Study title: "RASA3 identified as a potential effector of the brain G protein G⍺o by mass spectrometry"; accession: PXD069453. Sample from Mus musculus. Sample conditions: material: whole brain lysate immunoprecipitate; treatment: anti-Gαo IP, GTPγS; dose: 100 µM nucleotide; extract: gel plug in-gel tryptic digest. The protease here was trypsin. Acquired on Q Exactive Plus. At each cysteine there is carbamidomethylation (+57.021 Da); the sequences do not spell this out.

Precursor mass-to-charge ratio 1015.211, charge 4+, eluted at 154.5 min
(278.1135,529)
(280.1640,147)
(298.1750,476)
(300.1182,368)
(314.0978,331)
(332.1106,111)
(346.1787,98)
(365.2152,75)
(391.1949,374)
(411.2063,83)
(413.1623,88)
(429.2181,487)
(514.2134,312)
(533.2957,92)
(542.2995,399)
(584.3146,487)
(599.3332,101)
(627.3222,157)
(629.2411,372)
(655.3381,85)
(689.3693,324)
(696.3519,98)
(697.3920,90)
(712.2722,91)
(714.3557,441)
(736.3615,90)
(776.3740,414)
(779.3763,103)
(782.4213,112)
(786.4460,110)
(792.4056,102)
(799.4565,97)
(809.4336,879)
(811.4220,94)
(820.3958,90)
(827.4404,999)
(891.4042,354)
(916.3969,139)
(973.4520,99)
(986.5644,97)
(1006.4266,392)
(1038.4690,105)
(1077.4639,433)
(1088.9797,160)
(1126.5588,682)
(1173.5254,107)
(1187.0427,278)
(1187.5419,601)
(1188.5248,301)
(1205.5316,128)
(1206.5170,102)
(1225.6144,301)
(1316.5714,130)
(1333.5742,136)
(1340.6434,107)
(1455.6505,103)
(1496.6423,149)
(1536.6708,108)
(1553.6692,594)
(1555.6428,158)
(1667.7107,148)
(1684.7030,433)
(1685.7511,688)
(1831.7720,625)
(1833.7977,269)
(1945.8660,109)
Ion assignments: y4 533.2957, y6 +NE 776.3740, y7 +D 891.4042, y8 +D 1006.4266, y9 +A 1077.4639, y10 +Q 1205.5316, y11 +Q 1333.5742, y12 +Y 1496.6423, y13 +G 1553.6692, y14 +M 1684.7030, y15 +F 1831.7720, y15++ 916.3969, y17++ +MI 1038.4690, y18++ +T 1088.9797, y20++ +PV 1187.0427, b2 +YN 278.1135, b3 +I 391.1949, b5 +VH 627.3222, b6 +S 714.3557, b7 +L 827.4404, b10 +PSD 1126.5588, b11 +V 1225.6144, b12 +D 1340.6434, b13 +D 1455.6505, b15 +TE 1685.7511, y11-NH3 1316.5714, b6-H2O 696.3519, b7-H2O 809.4336, int(SLP-H2O) 280.1640, int(SLP) 298.1750, int(PSD) 300.1182, int(DDT-H2O) 314.0978, int(DDT) 332.1106, int(TMI) 346.1787, int(PVTM) 429.2181, int(PSDVD) 514.2134, int(PVTMI) 542.2995, int(PSDVDD) 629.2411, int(PVTMIF) 689.3693, y20++ isotope 1187.5419
Interpretation: YNIVHSLPSDVDDTEPVTMIFMGYQQADDNEEEKK (99%)
Modified residues: none
Molecular formula: C175H265N43O64S2
Calculated mass: 4056.8245 Da
Intensity explained: 80%
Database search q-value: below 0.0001
Organism: Mus musculus
Residues the ladder does not order: Y1-N2, V4-H5, P8-D10, T14-E15, P16-V17, M19-I20, N30-E31, E32-K35